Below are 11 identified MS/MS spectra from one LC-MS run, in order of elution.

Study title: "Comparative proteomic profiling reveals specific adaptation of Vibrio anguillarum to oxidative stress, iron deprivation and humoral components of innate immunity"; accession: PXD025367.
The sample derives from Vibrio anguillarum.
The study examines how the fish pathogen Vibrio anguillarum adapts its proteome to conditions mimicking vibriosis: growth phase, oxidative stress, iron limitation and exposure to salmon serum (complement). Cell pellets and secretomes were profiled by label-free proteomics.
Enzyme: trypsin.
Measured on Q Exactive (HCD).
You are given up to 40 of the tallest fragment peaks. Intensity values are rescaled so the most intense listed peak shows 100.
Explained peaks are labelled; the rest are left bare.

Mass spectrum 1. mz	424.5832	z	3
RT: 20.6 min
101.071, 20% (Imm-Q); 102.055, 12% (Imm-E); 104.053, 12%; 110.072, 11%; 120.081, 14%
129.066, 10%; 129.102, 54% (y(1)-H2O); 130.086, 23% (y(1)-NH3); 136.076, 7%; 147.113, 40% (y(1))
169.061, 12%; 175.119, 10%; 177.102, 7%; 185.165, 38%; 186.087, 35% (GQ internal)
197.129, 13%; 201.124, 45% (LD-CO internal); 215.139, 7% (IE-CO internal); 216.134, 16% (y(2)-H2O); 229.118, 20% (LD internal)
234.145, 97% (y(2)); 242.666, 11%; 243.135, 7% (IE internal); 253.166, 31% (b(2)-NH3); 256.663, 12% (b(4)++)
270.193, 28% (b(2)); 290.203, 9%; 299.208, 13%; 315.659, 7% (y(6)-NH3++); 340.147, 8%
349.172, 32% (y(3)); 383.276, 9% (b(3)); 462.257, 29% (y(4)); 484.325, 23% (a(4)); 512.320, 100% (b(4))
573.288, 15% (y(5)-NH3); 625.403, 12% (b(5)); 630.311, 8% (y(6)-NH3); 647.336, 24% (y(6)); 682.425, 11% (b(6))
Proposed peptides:
- LRIEIGQLDSK, probability 99%
Matched intensity: 80%; Protein's organism: Vibrio anguillarum; Precursor neutral mass: 1270.728 Da

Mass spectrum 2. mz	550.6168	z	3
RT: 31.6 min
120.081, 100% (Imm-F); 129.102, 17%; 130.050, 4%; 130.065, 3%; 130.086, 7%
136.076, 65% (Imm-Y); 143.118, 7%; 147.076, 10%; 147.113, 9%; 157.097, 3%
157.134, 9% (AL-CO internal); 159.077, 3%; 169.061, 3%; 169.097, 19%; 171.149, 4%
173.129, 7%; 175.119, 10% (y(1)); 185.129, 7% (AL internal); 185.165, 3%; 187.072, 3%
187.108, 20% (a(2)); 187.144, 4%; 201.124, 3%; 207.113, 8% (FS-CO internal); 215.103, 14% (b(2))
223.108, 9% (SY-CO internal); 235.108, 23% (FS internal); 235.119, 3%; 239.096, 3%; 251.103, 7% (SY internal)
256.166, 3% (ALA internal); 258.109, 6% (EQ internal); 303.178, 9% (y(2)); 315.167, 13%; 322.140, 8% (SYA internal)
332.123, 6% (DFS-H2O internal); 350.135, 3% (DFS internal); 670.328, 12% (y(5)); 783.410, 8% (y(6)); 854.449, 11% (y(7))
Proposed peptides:
- VDFSYALALTHEQR, probability 90%
Matched intensity: 72%; Precursor neutral mass: 1648.829 Da

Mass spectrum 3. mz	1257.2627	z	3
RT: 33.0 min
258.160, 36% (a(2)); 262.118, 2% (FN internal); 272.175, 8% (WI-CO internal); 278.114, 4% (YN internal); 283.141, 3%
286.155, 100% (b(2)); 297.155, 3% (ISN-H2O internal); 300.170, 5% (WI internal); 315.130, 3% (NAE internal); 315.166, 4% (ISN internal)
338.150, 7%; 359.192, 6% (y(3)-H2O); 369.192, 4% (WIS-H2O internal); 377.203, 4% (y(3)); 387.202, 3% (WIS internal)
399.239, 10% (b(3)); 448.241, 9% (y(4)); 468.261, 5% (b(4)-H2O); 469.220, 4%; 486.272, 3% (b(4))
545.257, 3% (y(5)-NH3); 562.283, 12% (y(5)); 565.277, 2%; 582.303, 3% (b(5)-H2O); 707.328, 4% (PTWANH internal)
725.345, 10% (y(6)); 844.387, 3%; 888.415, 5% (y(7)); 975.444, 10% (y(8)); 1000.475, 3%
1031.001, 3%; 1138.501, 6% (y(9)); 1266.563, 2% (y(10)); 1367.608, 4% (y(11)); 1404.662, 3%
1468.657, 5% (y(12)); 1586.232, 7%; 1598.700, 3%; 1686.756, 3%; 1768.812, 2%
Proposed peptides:
- VWISNPTWANHHGVFNAAGLETTQYSYYNAETK, probability 90%
Matched intensity: 87%; Precursor neutral mass: 3768.766 Da

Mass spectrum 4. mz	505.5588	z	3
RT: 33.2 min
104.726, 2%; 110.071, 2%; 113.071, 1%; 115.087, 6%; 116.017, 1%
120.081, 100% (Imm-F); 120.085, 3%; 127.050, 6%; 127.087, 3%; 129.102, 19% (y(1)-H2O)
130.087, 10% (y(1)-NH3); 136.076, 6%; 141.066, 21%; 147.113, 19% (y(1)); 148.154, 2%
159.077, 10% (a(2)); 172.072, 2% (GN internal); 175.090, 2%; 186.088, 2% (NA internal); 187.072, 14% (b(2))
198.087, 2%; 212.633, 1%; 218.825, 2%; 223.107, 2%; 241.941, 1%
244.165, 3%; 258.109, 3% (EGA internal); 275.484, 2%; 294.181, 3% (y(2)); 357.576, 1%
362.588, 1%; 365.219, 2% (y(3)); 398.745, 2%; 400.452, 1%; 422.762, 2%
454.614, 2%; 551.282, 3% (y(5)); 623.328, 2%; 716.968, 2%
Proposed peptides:
- ADEGAFGNAMADAFK, probability 90%
Matched intensity: 70%; Protein's organism: Vibrio anguillarum; Precursor neutral mass: 1513.655 Da

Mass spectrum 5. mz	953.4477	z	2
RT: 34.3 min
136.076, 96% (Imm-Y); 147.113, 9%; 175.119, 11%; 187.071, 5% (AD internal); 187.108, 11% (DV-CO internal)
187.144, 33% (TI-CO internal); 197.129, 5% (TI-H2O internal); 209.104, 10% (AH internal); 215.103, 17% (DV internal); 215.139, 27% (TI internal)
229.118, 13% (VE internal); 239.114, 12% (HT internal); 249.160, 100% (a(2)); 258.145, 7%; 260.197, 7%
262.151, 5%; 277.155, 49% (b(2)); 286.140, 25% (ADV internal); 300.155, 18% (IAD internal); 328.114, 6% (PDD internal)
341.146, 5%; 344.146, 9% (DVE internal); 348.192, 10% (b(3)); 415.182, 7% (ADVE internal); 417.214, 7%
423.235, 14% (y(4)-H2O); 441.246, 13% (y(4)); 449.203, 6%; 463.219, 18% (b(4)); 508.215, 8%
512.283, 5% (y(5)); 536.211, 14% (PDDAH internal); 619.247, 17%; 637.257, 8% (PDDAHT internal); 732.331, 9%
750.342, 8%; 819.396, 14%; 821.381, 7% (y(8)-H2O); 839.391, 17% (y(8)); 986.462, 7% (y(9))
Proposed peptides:
- YIADVESAAFPDDAHTIA, probability 90%
Matched intensity: 83%; Protein's organism: Vibrio anguillarum; Precursor neutral mass: 1904.881 Da

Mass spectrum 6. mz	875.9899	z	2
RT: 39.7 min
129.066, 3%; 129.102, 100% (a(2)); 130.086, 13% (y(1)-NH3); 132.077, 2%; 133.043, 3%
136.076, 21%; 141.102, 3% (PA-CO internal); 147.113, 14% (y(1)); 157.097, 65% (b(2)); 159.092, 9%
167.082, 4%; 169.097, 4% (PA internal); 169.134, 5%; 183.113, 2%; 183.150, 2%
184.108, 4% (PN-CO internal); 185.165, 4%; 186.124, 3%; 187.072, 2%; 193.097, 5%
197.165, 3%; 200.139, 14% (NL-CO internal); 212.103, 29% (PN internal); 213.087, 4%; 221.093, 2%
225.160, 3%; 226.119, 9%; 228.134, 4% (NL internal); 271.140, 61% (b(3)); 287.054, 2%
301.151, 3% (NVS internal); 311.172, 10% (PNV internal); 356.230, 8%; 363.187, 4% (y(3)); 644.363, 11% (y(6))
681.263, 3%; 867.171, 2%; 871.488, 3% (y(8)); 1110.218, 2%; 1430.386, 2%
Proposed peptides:
- GVNLPNVSVNLPALSEK, probability 90%
Matched intensity: 76%; Protein's organism: Vibrio anguillarum; Precursor neutral mass: 1749.965 Da

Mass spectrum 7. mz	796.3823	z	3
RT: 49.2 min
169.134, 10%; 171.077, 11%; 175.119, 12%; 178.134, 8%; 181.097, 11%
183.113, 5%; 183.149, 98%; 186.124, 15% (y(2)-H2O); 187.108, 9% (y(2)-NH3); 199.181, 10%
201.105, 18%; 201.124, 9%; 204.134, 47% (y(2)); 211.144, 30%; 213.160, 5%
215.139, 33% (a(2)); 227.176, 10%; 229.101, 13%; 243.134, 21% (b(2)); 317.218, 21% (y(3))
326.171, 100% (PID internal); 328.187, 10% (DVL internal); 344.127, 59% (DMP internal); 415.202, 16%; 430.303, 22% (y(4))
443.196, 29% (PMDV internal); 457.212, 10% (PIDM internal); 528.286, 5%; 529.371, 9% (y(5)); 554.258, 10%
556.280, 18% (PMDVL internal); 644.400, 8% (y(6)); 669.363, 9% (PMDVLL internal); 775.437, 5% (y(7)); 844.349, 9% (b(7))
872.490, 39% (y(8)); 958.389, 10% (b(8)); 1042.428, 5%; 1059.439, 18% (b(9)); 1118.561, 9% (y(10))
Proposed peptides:
- LEDSHFDNTPIDMPMDVLLGK, probability 99%
Matched intensity: 64%; Protein's organism: Vibrio anguillarum; Precursor neutral mass: 2386.125 Da

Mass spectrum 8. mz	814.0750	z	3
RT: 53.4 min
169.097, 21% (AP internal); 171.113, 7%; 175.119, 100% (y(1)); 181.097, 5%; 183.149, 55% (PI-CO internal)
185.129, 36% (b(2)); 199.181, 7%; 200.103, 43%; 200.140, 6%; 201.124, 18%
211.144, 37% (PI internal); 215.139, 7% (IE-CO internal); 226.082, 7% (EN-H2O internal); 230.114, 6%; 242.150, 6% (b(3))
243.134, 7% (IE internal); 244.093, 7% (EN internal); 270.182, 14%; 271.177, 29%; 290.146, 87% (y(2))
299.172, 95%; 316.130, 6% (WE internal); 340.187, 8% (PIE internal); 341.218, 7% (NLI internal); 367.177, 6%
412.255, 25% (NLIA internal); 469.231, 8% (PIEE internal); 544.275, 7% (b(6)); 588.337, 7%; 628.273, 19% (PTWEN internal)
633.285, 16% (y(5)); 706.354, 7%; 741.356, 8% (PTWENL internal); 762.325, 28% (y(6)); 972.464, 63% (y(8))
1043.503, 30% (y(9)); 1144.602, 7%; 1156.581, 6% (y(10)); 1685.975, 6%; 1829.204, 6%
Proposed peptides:
- LAGNSTPTWENLIAPIEEVDDR, probability 90%
Matched intensity: 69%; Precursor neutral mass: 2439.203 Da

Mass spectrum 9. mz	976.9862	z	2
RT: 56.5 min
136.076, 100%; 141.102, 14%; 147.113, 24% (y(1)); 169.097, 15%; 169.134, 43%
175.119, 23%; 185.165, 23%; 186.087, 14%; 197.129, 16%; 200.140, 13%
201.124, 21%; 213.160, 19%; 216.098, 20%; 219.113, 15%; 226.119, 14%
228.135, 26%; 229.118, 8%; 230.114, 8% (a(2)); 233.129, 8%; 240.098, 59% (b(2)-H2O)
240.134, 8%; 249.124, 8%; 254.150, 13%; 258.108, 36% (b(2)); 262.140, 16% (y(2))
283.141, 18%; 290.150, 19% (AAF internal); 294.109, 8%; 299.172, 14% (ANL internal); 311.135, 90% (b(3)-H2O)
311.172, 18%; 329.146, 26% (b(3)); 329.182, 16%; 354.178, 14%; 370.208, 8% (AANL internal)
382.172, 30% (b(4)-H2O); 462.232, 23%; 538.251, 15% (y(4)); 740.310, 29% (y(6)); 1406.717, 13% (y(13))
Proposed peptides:
- EQAAFAAANLLISDFEDK, probability 90%
Matched intensity: 43%; Protein's organism: Vibrio anguillarum; Precursor neutral mass: 1951.958 Da

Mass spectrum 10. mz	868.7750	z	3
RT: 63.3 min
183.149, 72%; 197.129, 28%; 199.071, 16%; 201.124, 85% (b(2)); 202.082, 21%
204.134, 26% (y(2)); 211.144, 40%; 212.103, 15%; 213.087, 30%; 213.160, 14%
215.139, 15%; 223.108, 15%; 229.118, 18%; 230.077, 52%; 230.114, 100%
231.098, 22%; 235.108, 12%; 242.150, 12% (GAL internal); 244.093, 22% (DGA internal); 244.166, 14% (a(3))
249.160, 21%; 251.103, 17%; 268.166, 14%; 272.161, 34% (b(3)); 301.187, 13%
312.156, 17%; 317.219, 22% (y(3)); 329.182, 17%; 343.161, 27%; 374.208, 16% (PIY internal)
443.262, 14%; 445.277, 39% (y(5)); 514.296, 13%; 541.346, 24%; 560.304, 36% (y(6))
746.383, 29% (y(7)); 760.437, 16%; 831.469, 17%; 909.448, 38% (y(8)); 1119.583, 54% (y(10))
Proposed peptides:
- TVAYSYIGTELTWPIYWDGALGK, probability 90%
Matched intensity: 39%; Protein's organism: Vibrio anguillarum; Precursor neutral mass: 2603.303 Da

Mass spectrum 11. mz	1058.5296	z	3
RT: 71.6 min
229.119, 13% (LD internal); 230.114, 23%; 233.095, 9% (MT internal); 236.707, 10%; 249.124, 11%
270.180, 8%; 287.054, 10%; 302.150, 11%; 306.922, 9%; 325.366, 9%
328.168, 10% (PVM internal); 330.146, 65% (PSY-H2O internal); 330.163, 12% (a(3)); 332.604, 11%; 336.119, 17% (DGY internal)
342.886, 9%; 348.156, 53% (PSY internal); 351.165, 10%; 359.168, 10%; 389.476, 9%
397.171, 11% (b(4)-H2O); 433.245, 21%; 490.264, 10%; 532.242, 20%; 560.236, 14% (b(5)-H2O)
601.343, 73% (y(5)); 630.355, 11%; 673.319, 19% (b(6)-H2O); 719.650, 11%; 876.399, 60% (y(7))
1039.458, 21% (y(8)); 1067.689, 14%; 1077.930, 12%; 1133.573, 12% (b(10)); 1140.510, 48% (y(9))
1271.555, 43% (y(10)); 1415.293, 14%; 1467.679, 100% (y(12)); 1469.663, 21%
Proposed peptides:
- ELDGYLLTLDIPSYLPVMTYC[Carbamidomethyl]DNQALR, probability 90%
Matched intensity: 68%; Precursor neutral mass: 3172.567 Da